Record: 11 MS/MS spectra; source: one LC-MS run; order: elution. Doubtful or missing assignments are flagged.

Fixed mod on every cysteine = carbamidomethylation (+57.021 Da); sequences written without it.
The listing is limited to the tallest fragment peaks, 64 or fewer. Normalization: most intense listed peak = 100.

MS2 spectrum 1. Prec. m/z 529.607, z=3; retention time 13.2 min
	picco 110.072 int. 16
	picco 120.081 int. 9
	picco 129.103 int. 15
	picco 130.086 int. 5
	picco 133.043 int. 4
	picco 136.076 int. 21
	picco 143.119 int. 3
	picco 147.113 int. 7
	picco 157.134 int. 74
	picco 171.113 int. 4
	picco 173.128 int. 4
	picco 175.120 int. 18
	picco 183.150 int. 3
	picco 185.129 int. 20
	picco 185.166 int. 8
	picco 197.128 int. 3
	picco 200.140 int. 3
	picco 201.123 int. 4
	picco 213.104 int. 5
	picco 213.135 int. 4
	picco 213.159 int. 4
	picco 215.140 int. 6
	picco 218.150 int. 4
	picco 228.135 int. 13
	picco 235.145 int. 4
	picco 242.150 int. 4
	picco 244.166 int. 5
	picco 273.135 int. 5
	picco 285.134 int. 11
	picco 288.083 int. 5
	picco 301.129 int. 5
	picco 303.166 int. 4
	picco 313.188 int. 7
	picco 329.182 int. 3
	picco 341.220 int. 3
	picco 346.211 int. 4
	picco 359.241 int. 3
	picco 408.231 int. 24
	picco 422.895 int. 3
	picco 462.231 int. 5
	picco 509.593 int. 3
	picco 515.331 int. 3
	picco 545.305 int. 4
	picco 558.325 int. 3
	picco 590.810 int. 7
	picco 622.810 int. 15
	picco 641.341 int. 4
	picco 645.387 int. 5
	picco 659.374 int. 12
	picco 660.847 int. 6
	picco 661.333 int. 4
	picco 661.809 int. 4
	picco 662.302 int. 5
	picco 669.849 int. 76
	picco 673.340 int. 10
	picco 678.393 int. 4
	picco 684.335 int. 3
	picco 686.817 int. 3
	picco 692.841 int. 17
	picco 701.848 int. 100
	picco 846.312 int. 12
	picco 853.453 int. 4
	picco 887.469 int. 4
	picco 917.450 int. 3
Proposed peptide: AIGTGNRPM[+15.9949]GAGEALR - 0.90
Annotated peaks: 143.12 is int(IG-28); 157.13 is a2; 171.11 is int(IG); 175.12 is y1; 185.13 is b2; 242.15 is b3; 329.18 is int(IGTG); 359.24 is y3; 545.31 is y5; 590.81 is y12-64^2+; 622.81 is y12^2+; 641.34 is y13-64^2+; 669.85 is y14-64^2+; 673.34 is y13^2+; 692.84 is y14-18^2+; 701.85 is y14^2+; 853.45 is y9-64; 917.45 is y9

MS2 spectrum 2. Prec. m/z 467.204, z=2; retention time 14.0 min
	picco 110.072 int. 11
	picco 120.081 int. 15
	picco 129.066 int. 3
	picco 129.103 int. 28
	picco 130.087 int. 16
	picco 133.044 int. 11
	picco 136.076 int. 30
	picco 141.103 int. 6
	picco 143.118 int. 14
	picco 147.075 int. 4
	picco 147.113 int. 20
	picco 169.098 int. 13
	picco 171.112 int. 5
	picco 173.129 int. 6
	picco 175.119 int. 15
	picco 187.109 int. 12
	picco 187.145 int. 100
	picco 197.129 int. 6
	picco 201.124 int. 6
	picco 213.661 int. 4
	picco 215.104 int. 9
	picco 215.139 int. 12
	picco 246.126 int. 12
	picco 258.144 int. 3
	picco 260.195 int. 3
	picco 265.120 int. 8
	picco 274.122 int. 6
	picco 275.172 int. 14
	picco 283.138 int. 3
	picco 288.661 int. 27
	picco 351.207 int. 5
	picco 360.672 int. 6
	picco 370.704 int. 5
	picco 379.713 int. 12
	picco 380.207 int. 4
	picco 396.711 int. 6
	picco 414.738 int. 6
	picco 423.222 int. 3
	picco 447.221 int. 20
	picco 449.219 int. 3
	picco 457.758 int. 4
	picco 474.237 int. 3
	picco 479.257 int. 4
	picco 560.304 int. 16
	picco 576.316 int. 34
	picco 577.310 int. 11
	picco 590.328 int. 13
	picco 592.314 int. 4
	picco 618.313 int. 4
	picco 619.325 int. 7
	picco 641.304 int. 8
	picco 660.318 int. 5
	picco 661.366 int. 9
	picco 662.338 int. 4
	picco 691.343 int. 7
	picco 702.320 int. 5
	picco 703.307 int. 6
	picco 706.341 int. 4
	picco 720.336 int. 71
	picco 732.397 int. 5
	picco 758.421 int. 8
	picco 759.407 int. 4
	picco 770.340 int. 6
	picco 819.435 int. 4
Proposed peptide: YEAM[+15.9949]FEK - 0.90
Protein's organism: Danio rerio
Annotated peaks: 120.08 is F immonium; 129.10 is y1-18; 130.09 is y1-17; 136.08 is Y immonium; 147.11 is y1; 258.14 is y2-18; 265.12 is a2; 423.22 is y3; 641.30 is y5; 706.34 is y6-64; 770.34 is y6

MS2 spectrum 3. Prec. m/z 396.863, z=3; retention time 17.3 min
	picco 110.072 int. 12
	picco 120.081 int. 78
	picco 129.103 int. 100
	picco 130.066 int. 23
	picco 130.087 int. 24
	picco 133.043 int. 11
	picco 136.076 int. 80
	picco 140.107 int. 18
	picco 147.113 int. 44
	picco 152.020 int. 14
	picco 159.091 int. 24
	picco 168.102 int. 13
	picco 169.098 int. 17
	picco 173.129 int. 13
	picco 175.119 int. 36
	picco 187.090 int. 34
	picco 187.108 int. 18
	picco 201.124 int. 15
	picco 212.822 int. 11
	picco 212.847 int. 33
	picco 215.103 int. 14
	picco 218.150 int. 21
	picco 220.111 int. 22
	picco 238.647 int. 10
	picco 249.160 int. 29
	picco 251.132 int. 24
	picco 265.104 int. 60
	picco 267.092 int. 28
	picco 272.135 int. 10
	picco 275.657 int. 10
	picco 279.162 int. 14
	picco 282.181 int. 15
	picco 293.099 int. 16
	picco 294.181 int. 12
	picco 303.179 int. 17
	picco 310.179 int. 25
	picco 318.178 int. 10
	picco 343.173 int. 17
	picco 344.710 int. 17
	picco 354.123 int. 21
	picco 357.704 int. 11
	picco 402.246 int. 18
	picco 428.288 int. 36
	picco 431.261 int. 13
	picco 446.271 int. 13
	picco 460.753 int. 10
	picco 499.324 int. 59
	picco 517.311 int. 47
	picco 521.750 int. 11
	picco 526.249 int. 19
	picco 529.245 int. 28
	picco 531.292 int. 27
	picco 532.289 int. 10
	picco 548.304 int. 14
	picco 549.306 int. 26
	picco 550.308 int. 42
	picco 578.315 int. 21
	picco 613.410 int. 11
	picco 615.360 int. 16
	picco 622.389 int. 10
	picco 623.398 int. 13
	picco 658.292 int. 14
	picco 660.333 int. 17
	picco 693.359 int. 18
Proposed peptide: RDAWEEVQR - 0.90
Protein's organism: Danio rerio
Annotated peaks: 159.09 is W immonium; 175.12 is y1; 272.14 is b2; 303.18 is y2; 343.17 is b3; 402.25 is y3; 531.29 is y4; 658.29 is b5; 660.33 is y5

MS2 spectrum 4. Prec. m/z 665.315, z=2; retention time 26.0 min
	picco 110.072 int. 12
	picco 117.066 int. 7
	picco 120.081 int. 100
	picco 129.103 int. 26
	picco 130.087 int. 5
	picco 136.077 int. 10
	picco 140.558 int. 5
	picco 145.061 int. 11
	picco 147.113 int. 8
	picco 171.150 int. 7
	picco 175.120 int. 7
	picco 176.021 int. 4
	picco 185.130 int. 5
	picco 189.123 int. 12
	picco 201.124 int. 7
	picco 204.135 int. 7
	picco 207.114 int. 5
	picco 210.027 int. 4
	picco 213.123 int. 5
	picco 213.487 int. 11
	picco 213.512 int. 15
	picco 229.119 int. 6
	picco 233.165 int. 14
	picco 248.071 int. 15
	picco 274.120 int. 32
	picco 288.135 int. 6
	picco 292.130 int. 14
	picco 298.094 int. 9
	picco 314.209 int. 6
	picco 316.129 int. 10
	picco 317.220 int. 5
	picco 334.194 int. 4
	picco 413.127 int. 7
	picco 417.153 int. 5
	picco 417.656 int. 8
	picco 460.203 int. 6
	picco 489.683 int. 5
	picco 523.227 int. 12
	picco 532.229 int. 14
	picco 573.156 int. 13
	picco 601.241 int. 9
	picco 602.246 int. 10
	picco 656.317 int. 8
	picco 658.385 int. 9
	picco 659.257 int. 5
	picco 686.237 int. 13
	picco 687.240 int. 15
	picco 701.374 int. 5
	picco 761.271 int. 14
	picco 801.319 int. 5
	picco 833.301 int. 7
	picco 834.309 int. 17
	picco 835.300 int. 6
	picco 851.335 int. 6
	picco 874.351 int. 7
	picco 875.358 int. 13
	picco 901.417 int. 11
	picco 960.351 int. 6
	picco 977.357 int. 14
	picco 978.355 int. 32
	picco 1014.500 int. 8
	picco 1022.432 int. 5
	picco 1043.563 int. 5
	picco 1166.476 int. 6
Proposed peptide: EWIECSHAIGK - 0.90
Protein's organism: Danio rerio
Annotated peaks: 110.07 is H immonium; 129.10 is y1-18; 130.09 is y1-17; 147.11 is y1; 204.14 is y2; 288.14 is a2; 316.13 is b2; 317.22 is y3; 656.32 is precursor-18^2+; 901.42 is y8; 1014.50 is y9

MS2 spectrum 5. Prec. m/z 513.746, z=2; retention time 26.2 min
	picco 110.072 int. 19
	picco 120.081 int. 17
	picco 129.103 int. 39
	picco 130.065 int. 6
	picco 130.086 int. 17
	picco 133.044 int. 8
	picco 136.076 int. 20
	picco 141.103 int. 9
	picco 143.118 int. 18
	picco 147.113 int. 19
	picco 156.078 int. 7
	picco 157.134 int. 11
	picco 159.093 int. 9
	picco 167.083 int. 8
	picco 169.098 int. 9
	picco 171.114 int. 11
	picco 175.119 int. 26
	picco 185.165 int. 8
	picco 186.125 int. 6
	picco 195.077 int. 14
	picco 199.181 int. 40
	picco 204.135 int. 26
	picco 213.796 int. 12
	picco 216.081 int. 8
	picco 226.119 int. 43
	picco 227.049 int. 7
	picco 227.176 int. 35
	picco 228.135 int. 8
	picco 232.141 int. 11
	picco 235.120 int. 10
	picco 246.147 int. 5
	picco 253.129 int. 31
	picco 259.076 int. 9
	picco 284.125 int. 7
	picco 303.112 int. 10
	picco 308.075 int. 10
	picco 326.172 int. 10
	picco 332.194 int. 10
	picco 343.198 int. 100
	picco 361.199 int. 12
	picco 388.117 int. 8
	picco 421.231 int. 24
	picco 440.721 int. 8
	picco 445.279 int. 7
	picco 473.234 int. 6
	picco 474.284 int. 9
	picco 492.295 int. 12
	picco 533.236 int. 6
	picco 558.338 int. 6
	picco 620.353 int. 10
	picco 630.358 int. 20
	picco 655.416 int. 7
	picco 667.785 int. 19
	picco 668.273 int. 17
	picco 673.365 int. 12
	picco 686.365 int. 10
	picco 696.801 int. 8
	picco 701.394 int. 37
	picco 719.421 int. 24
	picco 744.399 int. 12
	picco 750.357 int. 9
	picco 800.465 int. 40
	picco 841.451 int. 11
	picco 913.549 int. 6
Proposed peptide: CM[+15.9949]VQFIGR - 0.90
Protein's organism: Danio rerio
Annotated peaks: 120.08 is F immonium; 133.04 is a1; 175.12 is y1; 232.14 is y2; 308.08 is b2; 474.28 is y4-18; 492.30 is y4; 620.35 is y5; 719.42 is y6
Probably mixed in: LLVAGQIGAGK, 2+, precursor 513.82. Ions: 147.11 is y1; 204.14 is y2; 227.18 is b2; 332.19 is y4; 445.28 is y5; 630.36 is y7; 701.39 is y8; 800.47 is y9; 913.55 is y10

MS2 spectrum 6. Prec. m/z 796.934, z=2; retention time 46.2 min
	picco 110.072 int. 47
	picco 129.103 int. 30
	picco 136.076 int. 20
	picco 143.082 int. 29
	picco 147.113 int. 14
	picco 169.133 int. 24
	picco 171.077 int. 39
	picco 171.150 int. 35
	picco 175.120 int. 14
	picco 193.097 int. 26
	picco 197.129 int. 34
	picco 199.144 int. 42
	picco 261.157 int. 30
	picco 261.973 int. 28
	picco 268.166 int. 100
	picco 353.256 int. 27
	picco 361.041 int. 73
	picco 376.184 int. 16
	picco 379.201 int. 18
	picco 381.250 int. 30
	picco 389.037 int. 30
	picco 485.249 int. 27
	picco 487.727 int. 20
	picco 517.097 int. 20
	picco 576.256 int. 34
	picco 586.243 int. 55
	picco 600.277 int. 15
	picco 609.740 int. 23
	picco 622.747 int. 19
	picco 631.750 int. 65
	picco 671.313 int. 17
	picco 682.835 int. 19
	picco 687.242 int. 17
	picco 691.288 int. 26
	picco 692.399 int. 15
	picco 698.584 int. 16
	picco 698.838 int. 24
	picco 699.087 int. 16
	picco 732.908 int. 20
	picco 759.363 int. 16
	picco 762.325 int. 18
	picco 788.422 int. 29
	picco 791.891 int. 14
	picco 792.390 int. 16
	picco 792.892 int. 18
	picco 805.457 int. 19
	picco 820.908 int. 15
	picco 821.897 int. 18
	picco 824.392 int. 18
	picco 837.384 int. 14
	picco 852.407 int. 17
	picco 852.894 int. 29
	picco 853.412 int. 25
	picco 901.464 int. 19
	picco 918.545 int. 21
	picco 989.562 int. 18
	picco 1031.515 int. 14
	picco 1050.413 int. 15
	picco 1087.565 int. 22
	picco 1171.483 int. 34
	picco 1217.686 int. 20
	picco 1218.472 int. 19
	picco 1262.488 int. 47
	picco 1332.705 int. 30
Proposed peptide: RHPMGLIIALDDNK - 0.90
Protein's organism: Danio rerio
Annotated peaks: 110.07 is H immonium; 129.10 is y1-18; 147.11 is y1; 261.16 is y2; 376.18 is y3; 788.42 is y7; 805.46 is b7; 918.55 is b8; 989.56 is b9; 1217.69 is b11; 1332.71 is b12

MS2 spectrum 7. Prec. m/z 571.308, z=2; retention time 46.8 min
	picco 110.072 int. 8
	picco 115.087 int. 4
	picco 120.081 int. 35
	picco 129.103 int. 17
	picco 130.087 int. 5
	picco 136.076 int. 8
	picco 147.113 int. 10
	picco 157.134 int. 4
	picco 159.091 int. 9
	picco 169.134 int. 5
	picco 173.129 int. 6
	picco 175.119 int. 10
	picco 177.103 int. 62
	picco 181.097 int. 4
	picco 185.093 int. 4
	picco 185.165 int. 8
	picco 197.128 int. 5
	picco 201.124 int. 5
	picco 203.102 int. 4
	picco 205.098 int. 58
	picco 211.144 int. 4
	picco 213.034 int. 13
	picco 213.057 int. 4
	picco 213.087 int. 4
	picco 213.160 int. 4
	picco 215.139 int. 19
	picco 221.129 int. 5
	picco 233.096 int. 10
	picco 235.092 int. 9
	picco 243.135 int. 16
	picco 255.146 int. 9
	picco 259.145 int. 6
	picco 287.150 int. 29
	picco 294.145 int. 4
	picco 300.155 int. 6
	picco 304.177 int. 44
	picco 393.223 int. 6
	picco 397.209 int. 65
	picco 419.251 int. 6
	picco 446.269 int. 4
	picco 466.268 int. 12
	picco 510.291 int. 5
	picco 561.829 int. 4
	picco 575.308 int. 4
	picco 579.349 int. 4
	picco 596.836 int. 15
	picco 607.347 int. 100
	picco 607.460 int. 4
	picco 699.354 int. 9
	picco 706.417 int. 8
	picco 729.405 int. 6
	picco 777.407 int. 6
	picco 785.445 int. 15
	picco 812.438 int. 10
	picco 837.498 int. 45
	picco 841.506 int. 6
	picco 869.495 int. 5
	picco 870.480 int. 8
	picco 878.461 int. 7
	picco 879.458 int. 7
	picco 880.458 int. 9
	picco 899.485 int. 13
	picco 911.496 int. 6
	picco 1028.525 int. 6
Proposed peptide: IENPLEEAVK - 0.90
Protein's organism: Danio rerio
Annotated peaks: 129.10 is y1-18; 130.09 is y1-17; 147.11 is y1; 215.14 is a2; 243.14 is b2; 393.22 is y7^2+; 446.27 is y4; 575.31 is y5; 785.45 is y7; 899.49 is y8; 1028.53 is y9

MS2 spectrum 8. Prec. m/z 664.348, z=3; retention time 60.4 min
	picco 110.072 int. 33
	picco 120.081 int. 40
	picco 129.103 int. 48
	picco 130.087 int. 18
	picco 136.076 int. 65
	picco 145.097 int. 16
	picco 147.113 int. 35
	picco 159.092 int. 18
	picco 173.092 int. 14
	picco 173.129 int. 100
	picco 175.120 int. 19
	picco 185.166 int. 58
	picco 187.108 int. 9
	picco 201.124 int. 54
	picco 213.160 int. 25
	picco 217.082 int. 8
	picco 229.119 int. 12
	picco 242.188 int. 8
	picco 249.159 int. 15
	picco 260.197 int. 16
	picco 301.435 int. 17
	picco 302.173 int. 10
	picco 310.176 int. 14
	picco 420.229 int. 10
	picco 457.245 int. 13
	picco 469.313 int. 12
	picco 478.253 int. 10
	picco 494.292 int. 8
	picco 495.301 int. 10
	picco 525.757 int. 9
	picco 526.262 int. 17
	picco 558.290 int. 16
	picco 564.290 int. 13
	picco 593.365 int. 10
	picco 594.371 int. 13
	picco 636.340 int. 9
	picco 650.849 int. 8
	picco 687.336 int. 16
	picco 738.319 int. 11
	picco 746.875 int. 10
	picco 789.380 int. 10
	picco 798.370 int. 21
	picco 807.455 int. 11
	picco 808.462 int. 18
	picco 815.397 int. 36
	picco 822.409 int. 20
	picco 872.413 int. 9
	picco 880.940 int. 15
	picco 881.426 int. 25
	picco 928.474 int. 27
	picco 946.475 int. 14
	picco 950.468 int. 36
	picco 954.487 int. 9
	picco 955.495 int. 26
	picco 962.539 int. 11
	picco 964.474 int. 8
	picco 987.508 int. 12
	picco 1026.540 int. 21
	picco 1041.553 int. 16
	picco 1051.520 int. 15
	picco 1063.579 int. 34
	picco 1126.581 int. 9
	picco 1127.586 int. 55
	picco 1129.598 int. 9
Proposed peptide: VLQSAHDAQLLQETFYK - 0.99
Protein's organism: Danio rerio
Annotated peaks: 110.07 is H immonium; 120.08 is F immonium; 129.10 is y1-18; 130.09 is y1-17; 136.08 is Y immonium; 147.11 is y1; 185.17 is a2; 213.16 is b2; 310.18 is y2; 457.25 is y3; 558.29 is y4; 636.34 is b6; 687.34 is y5; 746.88 is y12^2+; 798.37 is y6-17; 815.40 is y6; 822.41 is b8; 880.94 is y15-18^2+; 881.43 is y15-17^2+; 928.47 is y7; 946.48 is y16^2+; 950.47 is b9; 1041.55 is y8
Probably mixed in: TVTAM[+15.9949]DVVYALK, 2+, precursor 663.85. Ions: 201.12 is b2; 260.20 is y2; 302.17 is b3; 593.37 is y5; 807.46 is y7; 1126.58 is y10

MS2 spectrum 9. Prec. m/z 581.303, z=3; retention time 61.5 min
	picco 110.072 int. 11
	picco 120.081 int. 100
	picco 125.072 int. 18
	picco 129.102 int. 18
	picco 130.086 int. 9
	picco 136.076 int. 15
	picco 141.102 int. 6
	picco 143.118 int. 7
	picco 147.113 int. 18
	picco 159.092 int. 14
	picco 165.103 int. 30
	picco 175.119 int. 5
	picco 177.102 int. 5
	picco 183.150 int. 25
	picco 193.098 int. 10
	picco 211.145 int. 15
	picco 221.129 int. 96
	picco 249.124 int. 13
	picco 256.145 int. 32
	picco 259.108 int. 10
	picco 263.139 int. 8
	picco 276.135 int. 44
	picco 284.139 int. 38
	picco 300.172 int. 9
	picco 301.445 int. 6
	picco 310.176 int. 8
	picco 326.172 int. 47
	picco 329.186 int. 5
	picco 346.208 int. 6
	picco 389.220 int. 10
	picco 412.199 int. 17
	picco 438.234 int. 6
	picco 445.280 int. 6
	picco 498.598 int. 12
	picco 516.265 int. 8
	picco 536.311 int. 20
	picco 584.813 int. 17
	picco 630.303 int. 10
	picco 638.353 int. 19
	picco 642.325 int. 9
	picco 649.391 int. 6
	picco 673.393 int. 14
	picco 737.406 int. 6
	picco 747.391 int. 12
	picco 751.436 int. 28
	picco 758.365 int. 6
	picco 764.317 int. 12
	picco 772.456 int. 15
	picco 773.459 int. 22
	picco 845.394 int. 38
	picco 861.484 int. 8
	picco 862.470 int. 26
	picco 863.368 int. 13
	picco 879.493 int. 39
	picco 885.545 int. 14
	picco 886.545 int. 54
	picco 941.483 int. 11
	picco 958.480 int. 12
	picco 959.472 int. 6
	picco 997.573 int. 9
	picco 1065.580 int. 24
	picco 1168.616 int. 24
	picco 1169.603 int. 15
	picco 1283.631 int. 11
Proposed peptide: TFPLDPLISQSCHVK - 0.99
Protein's organism: Danio rerio
Annotated peaks: 110.07 is H immonium; 120.08 is F immonium; 129.10 is y1-18; 130.09 is y1-17; 147.11 is y1; 221.13 is a2; 249.12 is b2; 326.17 is int(PLD); 329.19 is int(ISQ); 498.60 is y13^3+; 536.31 is int(PLDPL); 584.81 is y10^2+; 630.30 is y5; 642.33 is y11^2+; 649.39 is int(PLDPLI); 747.39 is y13^2+; 758.37 is y6; 845.39 is y7; 879.49 is b8-18; 958.48 is y8; 1168.62 is y10; 1283.63 is y11
Probably mixed in: FQLVLDVAQK, 2+, precursor 580.84. Ions: 276.14 is b2; 346.21 is y3; 389.22 is b3; 445.28 is y4; 673.39 is y6; 772.46 is y7; 885.55 is y8

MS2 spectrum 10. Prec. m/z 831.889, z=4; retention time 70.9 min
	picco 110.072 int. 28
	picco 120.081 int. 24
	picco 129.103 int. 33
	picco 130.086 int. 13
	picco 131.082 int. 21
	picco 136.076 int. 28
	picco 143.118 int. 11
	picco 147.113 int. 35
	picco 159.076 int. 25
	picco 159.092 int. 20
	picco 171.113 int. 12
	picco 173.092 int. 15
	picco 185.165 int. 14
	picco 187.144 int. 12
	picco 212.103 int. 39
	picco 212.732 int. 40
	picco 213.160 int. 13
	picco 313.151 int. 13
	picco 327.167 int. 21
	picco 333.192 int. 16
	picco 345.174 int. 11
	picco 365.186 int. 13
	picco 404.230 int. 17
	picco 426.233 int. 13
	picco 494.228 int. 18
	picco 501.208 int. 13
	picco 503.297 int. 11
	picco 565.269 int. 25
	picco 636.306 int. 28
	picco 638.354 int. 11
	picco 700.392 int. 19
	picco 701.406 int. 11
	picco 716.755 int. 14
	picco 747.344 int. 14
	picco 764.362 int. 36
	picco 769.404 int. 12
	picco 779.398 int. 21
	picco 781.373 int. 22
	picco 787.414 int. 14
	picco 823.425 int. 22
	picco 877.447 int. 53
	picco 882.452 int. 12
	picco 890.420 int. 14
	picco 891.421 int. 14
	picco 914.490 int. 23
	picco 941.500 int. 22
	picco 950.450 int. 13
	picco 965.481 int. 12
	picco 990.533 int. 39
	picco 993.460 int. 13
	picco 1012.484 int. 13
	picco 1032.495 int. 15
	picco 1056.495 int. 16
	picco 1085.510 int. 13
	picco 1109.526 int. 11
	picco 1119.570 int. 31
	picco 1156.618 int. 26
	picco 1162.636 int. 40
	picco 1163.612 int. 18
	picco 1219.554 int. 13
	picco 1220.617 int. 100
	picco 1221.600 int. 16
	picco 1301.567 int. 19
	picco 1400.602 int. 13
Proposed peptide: ASATAEDIKGDLQNPEHFVYNNEM[+15.9949]MVAWK - 0.45; else ASATAEDIKGDLQNPEHFVYNNEMM[+15.9949]VAWK - 0.45
The peaks do not settle the modification site.
Protein's organism: Danio rerio
Annotated peaks (best match): 110.07 is H immonium; 120.08 is F immonium; 129.10 is y1-18; 130.09 is y1-17; 131.08 is a2; 136.08 is Y immonium; 147.11 is y1; 159.08 is b2; 159.09 is W immonium; 212.10 is b3-18; 313.15 is b4-18; 333.19 is y2; 404.23 is y3; 503.30 is y4; 781.37 is y6; 1012.48 is b19^2+; 1085.51 is b20-17^2+; 1219.55 is y20^2+; 1301.57 is y10
Probably mixed in: VASSVTELIQAAEAM[+15.9949]K, 2+, precursor 832.43. Ions: 171.11 is b2; 345.17 is b4; 365.19 is y3; 494.23 is y4; 565.27 is y5; 636.31 is y6; 764.36 is y7; 877.45 is y8; 990.53 is y9; 1119.57 is y10; 1220.62 is y11

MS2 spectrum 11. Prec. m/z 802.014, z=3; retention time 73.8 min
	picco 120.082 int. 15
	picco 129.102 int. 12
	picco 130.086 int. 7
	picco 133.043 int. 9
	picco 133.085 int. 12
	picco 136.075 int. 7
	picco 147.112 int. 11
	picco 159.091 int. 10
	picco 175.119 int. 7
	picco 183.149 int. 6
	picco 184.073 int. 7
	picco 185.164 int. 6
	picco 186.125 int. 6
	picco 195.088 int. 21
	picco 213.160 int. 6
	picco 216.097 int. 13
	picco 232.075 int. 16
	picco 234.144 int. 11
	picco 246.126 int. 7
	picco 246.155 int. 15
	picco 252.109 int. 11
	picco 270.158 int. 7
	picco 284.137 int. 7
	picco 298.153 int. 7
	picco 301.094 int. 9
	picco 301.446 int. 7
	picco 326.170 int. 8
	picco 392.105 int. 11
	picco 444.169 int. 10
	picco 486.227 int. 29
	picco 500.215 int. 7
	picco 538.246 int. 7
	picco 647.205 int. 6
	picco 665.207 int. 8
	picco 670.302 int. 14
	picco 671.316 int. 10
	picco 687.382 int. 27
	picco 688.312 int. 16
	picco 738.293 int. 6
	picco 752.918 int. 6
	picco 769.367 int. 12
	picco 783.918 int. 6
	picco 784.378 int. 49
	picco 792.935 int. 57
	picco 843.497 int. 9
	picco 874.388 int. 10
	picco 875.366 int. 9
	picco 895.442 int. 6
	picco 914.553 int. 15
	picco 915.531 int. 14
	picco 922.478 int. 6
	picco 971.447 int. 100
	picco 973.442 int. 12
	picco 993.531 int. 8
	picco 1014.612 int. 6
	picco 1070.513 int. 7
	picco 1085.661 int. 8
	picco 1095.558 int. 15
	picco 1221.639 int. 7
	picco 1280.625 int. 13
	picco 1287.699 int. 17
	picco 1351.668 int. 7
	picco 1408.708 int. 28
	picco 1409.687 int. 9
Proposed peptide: ACCWSPLDETNVPWCFFSK - 0.99
Protein's organism: Danio rerio
Annotated peaks: 120.08 is F immonium; 129.10 is y1-18; 130.09 is y1-17; 133.04 is C(cam) immonium; 147.11 is y1; 159.09 is W immonium; 232.08 is b2; 234.14 is y2; 326.17 is int(PLD); 392.11 is b3; 444.17 is int(PWC); 486.23 is y7^2+; 647.21 is b5-18; 665.21 is b5; 670.30 is y5-18; 688.31 is y5; 874.39 is y6; 875.37 is b7; 971.45 is y7; 1070.51 is y8

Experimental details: The sample under study is from Danio rerio. Label-free proteomics of the zebrafish gastrointestinal tract to identify proteins underlying sexual dimorphism in digestion, absorption and drug metabolism. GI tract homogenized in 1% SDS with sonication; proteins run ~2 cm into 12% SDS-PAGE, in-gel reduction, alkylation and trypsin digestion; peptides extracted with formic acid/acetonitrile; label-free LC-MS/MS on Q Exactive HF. Sample conditions: material: gastrointestinal tract. Proteins were subjected to digestion with trypsin. Instrument: Q Exactive HF, HCD.